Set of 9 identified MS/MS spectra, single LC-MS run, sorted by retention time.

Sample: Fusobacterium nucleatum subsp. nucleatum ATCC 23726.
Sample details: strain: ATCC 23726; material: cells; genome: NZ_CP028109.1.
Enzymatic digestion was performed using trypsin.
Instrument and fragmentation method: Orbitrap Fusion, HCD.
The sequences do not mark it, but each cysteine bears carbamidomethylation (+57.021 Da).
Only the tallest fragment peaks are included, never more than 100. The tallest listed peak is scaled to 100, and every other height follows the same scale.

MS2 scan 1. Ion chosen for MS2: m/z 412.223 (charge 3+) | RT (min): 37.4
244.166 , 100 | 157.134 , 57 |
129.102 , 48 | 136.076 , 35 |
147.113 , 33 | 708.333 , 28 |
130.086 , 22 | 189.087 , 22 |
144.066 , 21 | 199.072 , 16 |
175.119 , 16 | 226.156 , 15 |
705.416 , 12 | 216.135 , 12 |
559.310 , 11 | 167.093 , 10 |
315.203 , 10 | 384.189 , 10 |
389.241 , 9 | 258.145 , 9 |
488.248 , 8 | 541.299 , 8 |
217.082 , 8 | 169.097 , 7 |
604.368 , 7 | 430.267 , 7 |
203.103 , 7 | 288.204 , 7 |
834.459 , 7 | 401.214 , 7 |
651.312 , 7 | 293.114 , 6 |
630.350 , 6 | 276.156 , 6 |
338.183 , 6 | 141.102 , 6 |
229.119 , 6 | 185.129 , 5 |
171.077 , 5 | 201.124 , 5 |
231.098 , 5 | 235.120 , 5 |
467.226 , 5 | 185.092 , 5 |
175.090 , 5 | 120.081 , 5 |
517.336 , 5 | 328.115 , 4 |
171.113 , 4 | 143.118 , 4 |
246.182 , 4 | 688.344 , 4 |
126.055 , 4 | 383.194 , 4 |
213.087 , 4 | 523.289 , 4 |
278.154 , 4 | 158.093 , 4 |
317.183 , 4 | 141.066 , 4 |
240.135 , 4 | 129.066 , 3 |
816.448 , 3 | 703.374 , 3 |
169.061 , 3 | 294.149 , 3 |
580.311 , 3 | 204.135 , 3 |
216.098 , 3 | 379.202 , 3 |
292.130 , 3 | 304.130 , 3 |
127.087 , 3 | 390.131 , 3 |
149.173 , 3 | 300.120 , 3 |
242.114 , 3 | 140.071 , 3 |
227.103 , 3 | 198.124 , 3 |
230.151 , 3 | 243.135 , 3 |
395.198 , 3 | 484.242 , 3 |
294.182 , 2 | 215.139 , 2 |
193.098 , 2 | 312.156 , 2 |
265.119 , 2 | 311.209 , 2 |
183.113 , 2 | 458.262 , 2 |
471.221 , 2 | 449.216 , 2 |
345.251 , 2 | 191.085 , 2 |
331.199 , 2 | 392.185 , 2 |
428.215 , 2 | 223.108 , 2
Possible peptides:
- AIDTETSKLEK, confident, 99%
Mods: none
Cleavages seen: 8 of 10
From protein: Peptidase, M23 family (HMPREF0397_1428, D5RDZ3)
Location: 62-72
Protein's organism: Fusobacterium nucleatum
Order not fixed by the main ion series: A1-I2, D3-T4
Fragment matches:
m/z 147.113: y1 +K
m/z 276.156: y2 +E
m/z 389.241: y3 +L
m/z 517.336: y4 +K
m/z 604.368: y5 +S
m/z 705.416: y6 +T
m/z 834.459: y7 +E
m/z 185.129: b2 +AI
m/z 129.102: y1-H2O
m/z 130.086: y1-NH3
m/z 258.145: y2-H2O
m/z 816.448: y7-H2O
m/z 383.194: b4-H2O
m/z 157.134: a2
m/z 317.183: int. TSK
m/z 430.267: int. TSKL
m/z 458.262: int. SKLE

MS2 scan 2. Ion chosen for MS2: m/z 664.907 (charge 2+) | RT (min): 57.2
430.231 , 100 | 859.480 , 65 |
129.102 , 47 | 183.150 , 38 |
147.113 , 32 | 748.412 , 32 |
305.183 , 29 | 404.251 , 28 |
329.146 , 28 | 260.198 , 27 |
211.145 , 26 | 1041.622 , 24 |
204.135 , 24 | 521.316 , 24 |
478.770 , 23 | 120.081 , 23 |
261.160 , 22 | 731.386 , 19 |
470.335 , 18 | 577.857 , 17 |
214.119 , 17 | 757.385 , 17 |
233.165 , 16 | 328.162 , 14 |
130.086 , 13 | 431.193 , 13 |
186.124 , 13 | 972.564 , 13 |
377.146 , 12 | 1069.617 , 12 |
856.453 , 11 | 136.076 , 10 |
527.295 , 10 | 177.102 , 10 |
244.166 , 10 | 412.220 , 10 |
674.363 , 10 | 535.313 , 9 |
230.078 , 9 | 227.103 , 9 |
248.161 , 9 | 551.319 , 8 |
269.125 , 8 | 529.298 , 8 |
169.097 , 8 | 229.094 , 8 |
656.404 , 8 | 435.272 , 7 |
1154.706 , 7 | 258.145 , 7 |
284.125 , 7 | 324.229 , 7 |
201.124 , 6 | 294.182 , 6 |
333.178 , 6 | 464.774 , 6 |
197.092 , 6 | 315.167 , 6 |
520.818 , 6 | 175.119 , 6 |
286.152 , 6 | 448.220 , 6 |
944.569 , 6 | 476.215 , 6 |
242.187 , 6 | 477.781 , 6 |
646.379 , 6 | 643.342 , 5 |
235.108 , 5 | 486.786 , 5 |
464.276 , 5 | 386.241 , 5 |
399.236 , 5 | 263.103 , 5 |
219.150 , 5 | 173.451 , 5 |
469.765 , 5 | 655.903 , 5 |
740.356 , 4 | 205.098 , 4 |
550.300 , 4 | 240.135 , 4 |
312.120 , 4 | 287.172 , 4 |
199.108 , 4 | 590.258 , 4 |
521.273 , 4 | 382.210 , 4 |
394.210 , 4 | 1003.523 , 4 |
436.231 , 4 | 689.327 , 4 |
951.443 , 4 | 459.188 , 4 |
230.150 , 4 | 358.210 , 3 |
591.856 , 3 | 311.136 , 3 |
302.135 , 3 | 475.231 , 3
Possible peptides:
- ERIQFGKPIIK, fairly confident, 90%
- REIQFGKPIIK, doubtful, 5%
Two adjacent residues could be the other way round.
Mods: none
Cleavages seen: 9 of 10
From protein: Acyl-CoA dehydrogenase, C-terminal domain protein (acdA, D5REL3)
Location: 265-275
Protein's organism: Fusobacterium nucleatum
Order not fixed by the main ion series: E1-R2
Fragment matches under the best match:
m/z 147.113: y1 +K
m/z 260.198: y2 +I
m/z 470.335: y4 +PI
m/z 286.152: b2 +ER
m/z 399.236: b3 +I
m/z 527.295: b4 +Q
m/z 674.363: b5 +F
m/z 731.386: b6 +G
m/z 859.480: b7 +K
m/z 478.770: b8^2 +P
m/z 1069.617: b9 +I
m/z 535.313: b9^2
m/z 591.856: b10^2 +I
m/z 129.102: y1-H2O
m/z 130.086: y1-NH3
m/z 242.187: y2-H2O
m/z 269.125: b2-NH3
m/z 382.210: b3-NH3
m/z 469.765: b8-H2O^2
m/z 1041.622: a9
m/z 655.903: precursor-H2O^2
m/z 324.229: int. PII
m/z 120.081: immonium F

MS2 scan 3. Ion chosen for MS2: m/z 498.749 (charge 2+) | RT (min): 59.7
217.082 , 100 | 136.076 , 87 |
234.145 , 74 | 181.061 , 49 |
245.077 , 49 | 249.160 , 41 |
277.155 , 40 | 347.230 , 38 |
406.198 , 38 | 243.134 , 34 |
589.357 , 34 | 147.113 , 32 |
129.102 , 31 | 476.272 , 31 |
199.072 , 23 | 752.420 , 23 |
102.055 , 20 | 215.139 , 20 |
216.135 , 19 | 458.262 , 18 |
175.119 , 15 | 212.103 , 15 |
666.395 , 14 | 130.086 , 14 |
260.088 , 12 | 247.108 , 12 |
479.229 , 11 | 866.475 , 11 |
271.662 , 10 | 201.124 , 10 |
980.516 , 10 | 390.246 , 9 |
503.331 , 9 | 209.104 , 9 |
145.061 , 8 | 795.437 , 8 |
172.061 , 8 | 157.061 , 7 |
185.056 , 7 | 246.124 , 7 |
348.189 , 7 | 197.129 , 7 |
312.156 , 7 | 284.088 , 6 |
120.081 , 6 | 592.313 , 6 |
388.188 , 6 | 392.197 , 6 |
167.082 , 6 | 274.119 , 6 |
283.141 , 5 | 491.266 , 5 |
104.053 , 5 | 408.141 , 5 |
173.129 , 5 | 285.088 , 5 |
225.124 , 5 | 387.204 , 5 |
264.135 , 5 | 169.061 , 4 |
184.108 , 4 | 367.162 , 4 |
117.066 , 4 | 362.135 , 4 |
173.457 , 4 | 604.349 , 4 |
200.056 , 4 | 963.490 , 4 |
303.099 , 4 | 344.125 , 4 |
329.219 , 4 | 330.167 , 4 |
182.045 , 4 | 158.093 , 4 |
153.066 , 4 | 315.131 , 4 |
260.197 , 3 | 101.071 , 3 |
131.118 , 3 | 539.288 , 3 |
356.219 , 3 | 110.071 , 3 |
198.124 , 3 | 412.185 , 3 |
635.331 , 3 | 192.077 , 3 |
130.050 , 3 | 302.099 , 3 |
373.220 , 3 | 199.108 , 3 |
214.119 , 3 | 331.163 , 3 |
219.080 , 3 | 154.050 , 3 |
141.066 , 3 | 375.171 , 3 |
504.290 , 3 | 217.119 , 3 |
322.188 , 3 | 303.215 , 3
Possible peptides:
- DEYLEISK, confident, 99%
Mods: none
Cleavages seen: 6 of 7
From protein: Putative dipeptidase (pepD2, D5RFX7)
Location: 428-435
Protein's organism: Fusobacterium nucleatum
Order not fixed by the main ion series: D1-E2
Fragment matches:
m/z 147.113: y1 +K
m/z 234.145: y2 +S
m/z 347.230: y3 +I
m/z 476.272: y4 +E
m/z 589.357: y5 +L
m/z 752.420: y6 +Y
m/z 245.077: b2 +DE
m/z 408.141: b3 +Y
m/z 129.102: y1-H2O
m/z 130.086: y1-NH3
m/z 216.135: y2-H2O
m/z 217.119: y2-NH3
m/z 329.219: y3-H2O
m/z 458.262: y4-H2O
m/z 217.082: a2
m/z 173.129: int. IS-CO
m/z 201.124: int. IS
m/z 215.139: int. LE-CO
m/z 225.124: int. LE-H2O
m/z 243.134: int. LE
m/z 249.160: int. YL-CO
m/z 277.155: int. YL
m/z 312.156: int. EIS-H2O
m/z 330.167: int. EIS
m/z 356.219: int. LEI
m/z 388.188: int. EYL-H2O
m/z 406.198: int. EYL
m/z 102.055: immonium E
m/z 136.076: immonium Y

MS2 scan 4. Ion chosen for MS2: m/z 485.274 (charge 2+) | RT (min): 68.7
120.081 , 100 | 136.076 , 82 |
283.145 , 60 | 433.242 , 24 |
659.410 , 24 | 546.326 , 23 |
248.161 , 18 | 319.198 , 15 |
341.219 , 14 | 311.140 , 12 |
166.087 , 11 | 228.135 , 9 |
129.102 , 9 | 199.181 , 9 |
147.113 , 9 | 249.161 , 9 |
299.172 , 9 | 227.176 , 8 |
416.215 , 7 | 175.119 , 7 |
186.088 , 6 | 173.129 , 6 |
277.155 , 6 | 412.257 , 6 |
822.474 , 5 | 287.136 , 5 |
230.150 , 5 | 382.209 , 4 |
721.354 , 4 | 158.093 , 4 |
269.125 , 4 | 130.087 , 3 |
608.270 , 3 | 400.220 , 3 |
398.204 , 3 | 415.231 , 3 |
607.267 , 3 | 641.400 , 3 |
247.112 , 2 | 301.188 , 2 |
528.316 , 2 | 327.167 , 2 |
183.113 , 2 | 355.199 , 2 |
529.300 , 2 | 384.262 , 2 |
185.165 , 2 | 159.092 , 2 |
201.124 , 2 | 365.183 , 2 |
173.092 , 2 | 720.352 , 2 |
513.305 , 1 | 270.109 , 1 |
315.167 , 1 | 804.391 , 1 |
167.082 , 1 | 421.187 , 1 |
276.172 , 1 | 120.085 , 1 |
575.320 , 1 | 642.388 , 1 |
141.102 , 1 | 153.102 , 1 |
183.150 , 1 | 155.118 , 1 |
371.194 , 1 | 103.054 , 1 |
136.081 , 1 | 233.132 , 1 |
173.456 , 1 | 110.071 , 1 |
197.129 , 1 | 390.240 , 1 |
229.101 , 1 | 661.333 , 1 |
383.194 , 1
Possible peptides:
- FYIINATK, confident, 99%
Mods: none
Cleavages seen: 7 of 7
From protein: Pyruvate synthase (nifJ, D5RDA3)
Location: 541-548
Protein's organism: Fusobacterium nucleatum
Order not fixed by the main ion series: none
Fragment matches:
m/z 147.113: y1 +K
m/z 248.161: y2 +T
m/z 319.198: y3 +A
m/z 433.242: y4 +N
m/z 546.326: y5 +I
m/z 659.410: y6 +I
m/z 822.474: y7 +Y
m/z 311.140: b2 +FY
m/z 129.102: y1-H2O
m/z 130.087: y1-NH3
m/z 230.150: y2-H2O
m/z 301.188: y3-H2O
m/z 415.231: y4-H2O
m/z 416.215: y4-NH3
m/z 528.316: y5-H2O
m/z 529.300: y5-NH3
m/z 641.400: y6-H2O
m/z 642.388: y6-NH3
m/z 283.145: a2
m/z 158.093: int. NA-CO
m/z 173.092: int. AT
m/z 186.088: int. NA
m/z 199.181: int. II-CO
m/z 227.176: int. II
m/z 228.135: int. IN
m/z 249.161: int. YI-CO
m/z 269.125: int. NAT-H2O
m/z 277.155: int. YI
m/z 287.136: int. NAT
m/z 299.172: int. INA
m/z 341.219: int. IIN
m/z 390.240: int. YII
m/z 400.220: int. INAT
m/z 412.257: int. IINA
m/z 120.081: immonium F
m/z 136.076: immonium Y

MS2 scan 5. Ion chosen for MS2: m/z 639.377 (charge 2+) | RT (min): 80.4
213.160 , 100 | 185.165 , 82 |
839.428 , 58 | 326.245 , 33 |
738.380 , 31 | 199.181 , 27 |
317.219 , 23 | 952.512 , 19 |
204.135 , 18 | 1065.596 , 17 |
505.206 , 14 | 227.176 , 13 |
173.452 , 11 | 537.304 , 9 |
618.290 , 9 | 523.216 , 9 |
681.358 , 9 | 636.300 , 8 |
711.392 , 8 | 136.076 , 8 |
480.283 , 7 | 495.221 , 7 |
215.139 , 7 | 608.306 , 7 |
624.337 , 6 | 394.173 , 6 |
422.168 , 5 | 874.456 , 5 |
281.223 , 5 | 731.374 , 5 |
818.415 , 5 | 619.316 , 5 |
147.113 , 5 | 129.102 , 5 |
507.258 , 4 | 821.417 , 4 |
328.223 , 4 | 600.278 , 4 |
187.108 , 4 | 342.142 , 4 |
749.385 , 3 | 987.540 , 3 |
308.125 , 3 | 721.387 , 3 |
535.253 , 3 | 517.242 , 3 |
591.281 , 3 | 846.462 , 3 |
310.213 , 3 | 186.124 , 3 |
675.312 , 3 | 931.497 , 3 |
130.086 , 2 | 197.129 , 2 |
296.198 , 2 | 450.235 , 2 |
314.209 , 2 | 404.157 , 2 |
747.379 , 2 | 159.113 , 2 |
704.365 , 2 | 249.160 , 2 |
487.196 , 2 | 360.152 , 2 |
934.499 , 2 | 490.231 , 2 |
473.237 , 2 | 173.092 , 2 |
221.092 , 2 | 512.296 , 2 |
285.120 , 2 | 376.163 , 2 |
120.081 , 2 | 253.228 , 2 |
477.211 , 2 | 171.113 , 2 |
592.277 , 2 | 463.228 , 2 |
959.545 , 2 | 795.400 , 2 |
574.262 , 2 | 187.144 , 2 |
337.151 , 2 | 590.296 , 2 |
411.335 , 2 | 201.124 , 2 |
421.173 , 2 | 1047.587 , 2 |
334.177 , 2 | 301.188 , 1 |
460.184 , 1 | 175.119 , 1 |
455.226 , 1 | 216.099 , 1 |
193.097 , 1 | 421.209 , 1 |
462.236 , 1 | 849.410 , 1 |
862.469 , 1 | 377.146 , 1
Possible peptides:
- VILITGGSGYLGK, confident, 99%
Mods: none
Cleavages seen: 11 of 12
From protein: Oxidoreductase, short chain dehydrogenase/reductase family protein (HMPREF0397_1946, D5RFG1)
Location: 16-28
Protein's organism: Fusobacterium nucleatum
Order not fixed by the main ion series: V1-I2
Fragment matches:
m/z 147.113: y1 +K
m/z 204.135: y2 +G
m/z 317.219: y3 +L
m/z 480.283: y4 +Y
m/z 537.304: y5 +G
m/z 624.337: y6 +S
m/z 681.358: y7 +G
m/z 738.380: y8 +G
m/z 839.428: y9 +T
m/z 952.512: y10 +I
m/z 1065.596: y11 +L
m/z 213.160: b2 +VI
m/z 326.245: b3 +L
m/z 129.102: y1-H2O
m/z 130.086: y1-NH3
m/z 186.124: y2-H2O
m/z 187.108: y2-NH3
m/z 821.417: y9-H2O
m/z 934.499: y10-H2O
m/z 1047.587: y11-H2O
m/z 185.165: a2
m/z 171.113: int. LG
m/z 187.144: int. IT-CO
m/z 193.097: int. GY-CO
m/z 197.129: int. IT-H2O
m/z 199.181: int. IL-CO
m/z 215.139: int. IT
m/z 216.099: int. TGG
m/z 221.092: int. GY
m/z 227.176: int. IL
m/z 308.125: int. SGY
m/z 310.213: int. LIT-H2O
m/z 328.223: int. LIT
m/z 334.177: int. GYL
m/z 421.209: int. SGYL
m/z 136.076: immonium Y

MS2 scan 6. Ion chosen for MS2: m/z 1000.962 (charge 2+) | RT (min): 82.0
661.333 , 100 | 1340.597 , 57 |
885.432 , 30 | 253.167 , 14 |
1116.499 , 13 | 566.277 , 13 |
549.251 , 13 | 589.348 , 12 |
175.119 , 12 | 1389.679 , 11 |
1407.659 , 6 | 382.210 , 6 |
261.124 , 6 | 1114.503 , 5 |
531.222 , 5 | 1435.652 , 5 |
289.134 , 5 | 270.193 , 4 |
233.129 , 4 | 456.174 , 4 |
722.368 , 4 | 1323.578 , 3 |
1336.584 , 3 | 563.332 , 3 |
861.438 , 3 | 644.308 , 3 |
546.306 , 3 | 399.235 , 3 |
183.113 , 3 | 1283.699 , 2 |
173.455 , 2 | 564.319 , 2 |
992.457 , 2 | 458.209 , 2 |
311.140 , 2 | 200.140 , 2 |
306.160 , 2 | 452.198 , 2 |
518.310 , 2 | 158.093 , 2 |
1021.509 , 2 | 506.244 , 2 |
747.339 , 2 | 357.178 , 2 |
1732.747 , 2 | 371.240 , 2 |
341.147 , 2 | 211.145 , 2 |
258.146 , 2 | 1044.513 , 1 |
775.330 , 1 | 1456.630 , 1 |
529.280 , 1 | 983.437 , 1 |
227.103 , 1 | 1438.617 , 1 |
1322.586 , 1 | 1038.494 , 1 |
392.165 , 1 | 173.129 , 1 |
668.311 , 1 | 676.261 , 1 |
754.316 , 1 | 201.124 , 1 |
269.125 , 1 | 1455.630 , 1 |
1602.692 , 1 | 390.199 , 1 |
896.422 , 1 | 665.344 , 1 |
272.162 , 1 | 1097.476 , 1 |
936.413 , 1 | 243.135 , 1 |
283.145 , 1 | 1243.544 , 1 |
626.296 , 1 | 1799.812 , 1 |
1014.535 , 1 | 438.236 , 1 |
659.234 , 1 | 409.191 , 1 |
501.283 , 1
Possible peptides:
- LREFDPENDYGVPYMR, confident, 99%
Mods: none
Cleavages seen: 12 of 15
From protein: ABC transporter, solute-binding protein (potD, D5RAM6)
Location: 114-129
Protein's organism: Fusobacterium nucleatum
Order not fixed by the main ion series: L1-R2, N8-D9, P13-Y14
Fragment matches:
m/z 175.119: y1 +R
m/z 306.160: y2 +M
m/z 566.277: y4 +PY
m/z 665.344: y5 +V
m/z 722.368: y6 +G
m/z 885.432: y7 +Y
m/z 1114.503: y9 +ND
m/z 1243.544: y10 +E
m/z 1340.597: y11 +P
m/z 1455.630: y12 +D
m/z 1602.692: y13 +F
m/z 270.193: b2 +LR
m/z 399.235: b3 +E
m/z 546.306: b4 +F
m/z 661.333: b5 +D
m/z 1116.499: b9
m/z 1336.584: b11 +YG
m/z 1435.652: b12 +V
m/z 158.093: y1-NH3
m/z 289.134: y2-NH3
m/z 452.198: y3-NH3
m/z 549.251: y4-NH3
m/z 983.437: y8-NH3
m/z 1097.476: y9-NH3
m/z 1322.586: y11-H2O
m/z 1323.578: y11-NH3
m/z 253.167: b2-NH3
m/z 382.210: b3-NH3
m/z 529.280: b4-NH3
m/z 644.308: b5-NH3
m/z 371.240: a3
m/z 518.310: a4
m/z 1407.659: a12
m/z 992.457: precursor-NH3^2
m/z 227.103: int. PE
m/z 233.129: int. PY-CO
m/z 261.124: int. PY
m/z 341.147: int. PEN
m/z 392.165: int. PYM
m/z 456.174: int. DPEN
m/z 676.261: int. PENDYG
m/z 1456.630: y12 isotope

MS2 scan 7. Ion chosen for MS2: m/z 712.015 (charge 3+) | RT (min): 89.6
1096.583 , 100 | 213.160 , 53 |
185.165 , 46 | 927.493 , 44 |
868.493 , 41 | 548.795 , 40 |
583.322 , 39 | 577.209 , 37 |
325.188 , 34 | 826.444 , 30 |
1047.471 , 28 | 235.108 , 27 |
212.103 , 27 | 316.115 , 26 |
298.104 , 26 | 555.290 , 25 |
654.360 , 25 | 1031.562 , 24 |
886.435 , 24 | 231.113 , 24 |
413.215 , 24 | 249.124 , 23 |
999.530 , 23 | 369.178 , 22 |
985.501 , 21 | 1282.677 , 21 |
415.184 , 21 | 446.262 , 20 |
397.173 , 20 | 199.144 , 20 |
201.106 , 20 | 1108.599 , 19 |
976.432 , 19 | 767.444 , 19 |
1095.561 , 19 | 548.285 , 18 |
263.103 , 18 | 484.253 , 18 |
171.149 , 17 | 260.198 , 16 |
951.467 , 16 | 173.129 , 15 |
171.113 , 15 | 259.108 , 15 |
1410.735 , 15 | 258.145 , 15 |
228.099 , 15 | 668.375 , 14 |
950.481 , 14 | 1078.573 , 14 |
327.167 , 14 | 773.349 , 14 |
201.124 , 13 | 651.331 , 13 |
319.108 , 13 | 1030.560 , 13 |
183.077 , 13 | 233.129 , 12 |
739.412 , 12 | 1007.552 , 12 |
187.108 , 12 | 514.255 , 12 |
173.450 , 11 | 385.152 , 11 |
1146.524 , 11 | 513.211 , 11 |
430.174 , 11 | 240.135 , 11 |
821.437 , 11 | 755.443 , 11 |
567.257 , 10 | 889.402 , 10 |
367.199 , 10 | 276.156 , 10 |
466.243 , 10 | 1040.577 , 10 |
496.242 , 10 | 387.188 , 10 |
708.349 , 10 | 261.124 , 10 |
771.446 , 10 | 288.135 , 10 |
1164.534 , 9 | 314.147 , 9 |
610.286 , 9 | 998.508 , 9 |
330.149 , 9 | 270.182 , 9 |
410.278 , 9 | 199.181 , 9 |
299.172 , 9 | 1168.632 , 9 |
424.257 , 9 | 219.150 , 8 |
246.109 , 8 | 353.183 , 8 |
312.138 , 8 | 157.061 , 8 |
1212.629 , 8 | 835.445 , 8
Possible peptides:
- EFGNM[Oxidation]VSASVPMTLAHGLEK, fairly confident, 90%
Mods: oxidation on M5
Cleavages seen: 9 of 19
From protein: 3-oxoacyl-(Acyl carrier protein) synthase III (fabH2, D5RCS7)
Location: 263-282
Protein's organism: Fusobacterium nucleatum
Order not fixed by the main ion series: E1-A8, S9-V10, G17-L18, E19-K20
Fragment matches:
m/z 276.156: y2 +EK
m/z 446.262: y4 +GL
m/z 583.322: y5 +H
m/z 654.360: y6 +A
m/z 767.444: y7 +L
m/z 868.493: y8 +T
m/z 999.530: y9 +M
m/z 1096.583: y10 +P
m/z 548.795: y10^2
m/z 1282.677: y12 +SV
m/z 258.145: y2-H2O
m/z 1078.573: y10-H2O
m/z 259.108: b2-H2O
m/z 430.174: b4-H2O
m/z 577.209: b5-H2O
m/z 249.124: a2
m/z 228.099: int. SAS-H2O
m/z 246.109: int. SAS
m/z 312.138: int. PMT-H2O
m/z 319.108: int. GNM[Oxidation]
m/z 330.149: int. PMT
m/z 651.331: int. PMTLAH
Probable second peptide in the scan: EADVVVIGAGGAGLTSAIAAHEK (3+, m/z 712.72): b3 316.115, y3 413.215, b4 415.184, y4 484.253, b5 514.255, y5 555.290, y6 668.375, y7 739.412, y8 826.444, y9 927.493, y10 1040.577, y12 1168.632, y16 1410.735

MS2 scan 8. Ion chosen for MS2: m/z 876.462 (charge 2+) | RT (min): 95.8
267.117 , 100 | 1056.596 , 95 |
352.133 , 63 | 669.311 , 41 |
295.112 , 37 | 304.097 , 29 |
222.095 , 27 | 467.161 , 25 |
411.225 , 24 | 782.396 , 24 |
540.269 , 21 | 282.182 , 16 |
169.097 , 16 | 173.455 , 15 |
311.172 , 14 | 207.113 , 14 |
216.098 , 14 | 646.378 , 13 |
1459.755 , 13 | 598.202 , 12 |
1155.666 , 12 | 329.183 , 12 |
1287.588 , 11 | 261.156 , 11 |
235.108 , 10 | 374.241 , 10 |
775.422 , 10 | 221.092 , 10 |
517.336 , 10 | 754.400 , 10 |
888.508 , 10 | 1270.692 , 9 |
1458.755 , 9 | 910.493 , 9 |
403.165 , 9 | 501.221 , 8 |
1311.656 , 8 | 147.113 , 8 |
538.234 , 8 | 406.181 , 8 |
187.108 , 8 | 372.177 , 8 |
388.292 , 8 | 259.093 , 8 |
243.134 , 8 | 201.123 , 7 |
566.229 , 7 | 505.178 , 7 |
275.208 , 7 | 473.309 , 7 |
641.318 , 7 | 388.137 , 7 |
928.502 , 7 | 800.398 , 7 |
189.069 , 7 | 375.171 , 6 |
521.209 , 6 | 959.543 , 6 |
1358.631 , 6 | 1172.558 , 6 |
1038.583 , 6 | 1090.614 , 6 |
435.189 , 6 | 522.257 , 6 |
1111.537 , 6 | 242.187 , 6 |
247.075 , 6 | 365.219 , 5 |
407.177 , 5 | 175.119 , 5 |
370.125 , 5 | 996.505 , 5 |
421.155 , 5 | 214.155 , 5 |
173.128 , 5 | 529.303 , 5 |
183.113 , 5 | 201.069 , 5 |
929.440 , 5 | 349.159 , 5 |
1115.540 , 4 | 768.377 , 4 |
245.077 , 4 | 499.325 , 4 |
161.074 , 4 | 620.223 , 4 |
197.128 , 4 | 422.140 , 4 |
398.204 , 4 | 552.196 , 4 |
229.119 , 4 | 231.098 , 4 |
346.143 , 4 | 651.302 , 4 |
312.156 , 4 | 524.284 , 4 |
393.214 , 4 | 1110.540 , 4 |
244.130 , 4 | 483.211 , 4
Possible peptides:
- ISQLSIDEYTEVLNK, fairly confident, 90%
Mods: none
Cleavages seen: 8 of 14
From protein: Efflux transporter, RND family, MFP subunit (HMPREF0397_1343, D5RDQ8)
Location: 148-162
Protein's organism: Fusobacterium nucleatum
Order not fixed by the main ion series: I1-S2, L4-S5, D7-E11
Fragment matches:
m/z 147.113: y1 +K
m/z 261.156: y2 +N
m/z 374.241: y3 +L
m/z 473.309: y4 +V
m/z 1110.540: y9
m/z 201.123: b2 +IS
m/z 329.183: b3 +Q
m/z 529.303: b5 +LS
m/z 244.130: y2-NH3
m/z 183.113: b2-H2O
m/z 311.172: b3-H2O
m/z 312.156: b3-NH3
m/z 173.128: a2

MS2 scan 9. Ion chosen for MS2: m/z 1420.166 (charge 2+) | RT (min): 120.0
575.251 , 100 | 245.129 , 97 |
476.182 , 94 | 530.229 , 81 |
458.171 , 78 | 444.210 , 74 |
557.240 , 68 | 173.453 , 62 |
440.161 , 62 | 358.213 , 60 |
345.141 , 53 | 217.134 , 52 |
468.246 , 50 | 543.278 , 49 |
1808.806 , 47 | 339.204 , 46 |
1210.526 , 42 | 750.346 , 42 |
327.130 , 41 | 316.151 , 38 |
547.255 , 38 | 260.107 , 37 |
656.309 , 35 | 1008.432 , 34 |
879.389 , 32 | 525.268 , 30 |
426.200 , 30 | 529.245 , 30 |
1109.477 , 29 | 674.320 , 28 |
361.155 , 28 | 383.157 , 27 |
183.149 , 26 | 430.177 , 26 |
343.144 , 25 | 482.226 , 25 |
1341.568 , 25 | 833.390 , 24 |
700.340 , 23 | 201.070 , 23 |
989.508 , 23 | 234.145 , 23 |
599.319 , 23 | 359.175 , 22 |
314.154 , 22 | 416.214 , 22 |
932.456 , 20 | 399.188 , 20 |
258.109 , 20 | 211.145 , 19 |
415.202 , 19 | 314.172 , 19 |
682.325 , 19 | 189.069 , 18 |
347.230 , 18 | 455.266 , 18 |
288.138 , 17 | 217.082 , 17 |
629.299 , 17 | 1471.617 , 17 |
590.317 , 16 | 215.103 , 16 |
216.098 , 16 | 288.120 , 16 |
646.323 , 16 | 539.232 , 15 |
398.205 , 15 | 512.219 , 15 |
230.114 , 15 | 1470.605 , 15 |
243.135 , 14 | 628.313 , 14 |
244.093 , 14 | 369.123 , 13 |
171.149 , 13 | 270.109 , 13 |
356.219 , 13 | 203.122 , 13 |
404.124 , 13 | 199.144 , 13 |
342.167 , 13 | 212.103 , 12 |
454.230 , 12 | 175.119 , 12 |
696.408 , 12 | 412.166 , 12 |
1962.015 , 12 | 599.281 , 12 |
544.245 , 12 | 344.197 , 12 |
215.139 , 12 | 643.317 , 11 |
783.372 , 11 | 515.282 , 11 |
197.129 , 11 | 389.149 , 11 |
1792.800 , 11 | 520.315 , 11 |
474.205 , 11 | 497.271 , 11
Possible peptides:
- MGATDVVPFLPIQEMTTEECNEISK, confident, 99%
Mods: only the fixed ones
Cleavages seen: 17 of 24
From protein: glutamate formimidoyltransferase (ftcD, D5RBK0)
Location: 85-109
Protein's organism: Fusobacterium nucleatum
Order not fixed by the main ion series: M1-G2, P8-L10, P11-Q13, N21-E22, S24-K25
Fragment matches:
m/z 234.145: y2 +SK
m/z 347.230: y3 +I
m/z 590.317: y5 +NE
m/z 750.346: y6 +C
m/z 879.389: y7 +E
m/z 1008.432: y8 +E
m/z 1109.477: y9 +T
m/z 1210.526: y10 +T
m/z 1341.568: y11 +M
m/z 1470.605: y12 +E
m/z 1808.806: y15 +PIQ
m/z 189.069: b2 +MG
m/z 260.107: b3 +A
m/z 361.155: b4 +T
m/z 476.182: b5 +D
m/z 575.251: b6 +V
m/z 674.320: b7 +V
m/z 343.144: b4-H2O
m/z 458.171: b5-H2O
m/z 557.240: b6-H2O
m/z 656.309: b7-H2O
m/z 547.255: a6
m/z 646.323: a7
m/z 212.103: int. GAT-H2O
m/z 230.114: int. GAT
m/z 270.109: int. ATD-H2O
m/z 288.120: int. ATD
m/z 314.172: int. DVV
m/z 316.151: int. TDV
m/z 339.204: int. PIQ
m/z 344.197: int. VPF
m/z 345.141: int. GATD
m/z 358.213: int. PFL
m/z 389.149: int. QEM
m/z 404.124: int. ECN
m/z 444.210: int. NEIS
m/z 455.266: int. PFLP
m/z 468.246: int. PIQE
m/z 696.408: int. PFLPIQ
m/z 1471.617: y12 isotope